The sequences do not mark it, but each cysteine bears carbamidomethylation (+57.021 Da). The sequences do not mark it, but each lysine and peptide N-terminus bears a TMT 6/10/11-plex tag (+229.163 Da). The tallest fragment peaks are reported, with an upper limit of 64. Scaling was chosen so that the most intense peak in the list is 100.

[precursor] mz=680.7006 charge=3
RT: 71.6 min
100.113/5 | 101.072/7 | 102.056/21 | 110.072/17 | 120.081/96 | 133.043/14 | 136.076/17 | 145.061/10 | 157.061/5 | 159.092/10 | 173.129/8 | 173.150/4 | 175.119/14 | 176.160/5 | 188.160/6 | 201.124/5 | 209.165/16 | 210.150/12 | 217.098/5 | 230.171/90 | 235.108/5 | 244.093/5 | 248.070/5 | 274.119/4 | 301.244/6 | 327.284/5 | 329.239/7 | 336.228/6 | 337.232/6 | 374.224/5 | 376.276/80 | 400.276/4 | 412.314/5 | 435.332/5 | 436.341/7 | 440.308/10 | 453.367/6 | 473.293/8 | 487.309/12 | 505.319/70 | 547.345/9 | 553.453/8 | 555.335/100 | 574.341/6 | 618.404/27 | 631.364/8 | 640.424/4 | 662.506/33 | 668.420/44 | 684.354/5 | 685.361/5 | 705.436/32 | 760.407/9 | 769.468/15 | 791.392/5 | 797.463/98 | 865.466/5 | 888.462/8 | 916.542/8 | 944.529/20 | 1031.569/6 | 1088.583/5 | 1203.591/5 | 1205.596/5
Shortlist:
* PLDIEFSGSCSLEK - 99%
Mods: only the fixed ones | Formula: C84[13C]8H148N18[15N]2O29S | Calculated monoisotopic mass: 2039.0651 Da | Precursor mass error: +7.3 ppm | Backbone bonds with an ion: 12 of 13 | Taxon: Mus musculus | Observed mass: 2039.080 Da | Order taken from the database: P1-L2
Interpreted peaks: imm. E 102.056 | imm. F 120.081 | imm. C(cam) 133.043 | internal SG 145.061 | internal SL-CO 173.129 | internal SL 201.124 | internal FS-H2O 217.098 | cleaved tag 230.171 | internal FS 235.108 | internal SC 248.070 | y1 376.276 | a2 412.314 | b2 440.308 | y2-H2O 487.309 | y2 505.319 | b3 555.335 | y3 618.404 | a4 640.424 | b4 668.420 | y4 705.436 | a5 769.468 | b5 797.463 | y5 865.466 | a6 916.542 | b6 944.529 | b7 1031.569 | b8 1088.583

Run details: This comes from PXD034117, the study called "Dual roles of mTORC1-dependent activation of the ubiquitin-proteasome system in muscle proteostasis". Species of origin: Mus musculus. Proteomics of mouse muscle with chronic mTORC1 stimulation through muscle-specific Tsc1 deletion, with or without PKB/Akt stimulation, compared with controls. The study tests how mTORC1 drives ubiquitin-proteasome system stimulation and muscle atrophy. The sample: material: skeletal muscle. Proteolysis: trypsin. Source instrument: Q Exactive HF.